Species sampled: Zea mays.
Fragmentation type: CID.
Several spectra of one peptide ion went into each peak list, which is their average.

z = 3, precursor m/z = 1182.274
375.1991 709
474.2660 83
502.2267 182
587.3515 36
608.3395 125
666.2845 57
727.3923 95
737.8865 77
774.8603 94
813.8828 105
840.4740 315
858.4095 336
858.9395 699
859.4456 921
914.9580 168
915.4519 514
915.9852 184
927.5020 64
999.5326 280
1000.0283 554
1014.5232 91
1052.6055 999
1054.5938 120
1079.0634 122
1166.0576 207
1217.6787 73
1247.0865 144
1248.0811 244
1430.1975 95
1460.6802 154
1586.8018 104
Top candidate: IGLLNSELSSNC[Carbamidomethyl]TASPALPFQEYPPGITLVPMK, 0.90
Calculated monoisotopic mass: 3543.7993 Da
Matched intensity: 67%
Peak identities: y3 +PMK = 375.1991, y4 +V = 474.2660, y5 +L = 587.3515, y10 = 1052.6055, y11++ +Y = 608.3395, y15++ = 858.9395, y18++ +PAL = 999.5326, b7 = 727.3923, b8 +L = 840.4740, b9 +S = 927.5020, b10 +S = 1014.5232, b14 = 1460.6802, int PFQE = 502.2267, y15++ isotope = 859.4456, y18++ isotope = 1000.0283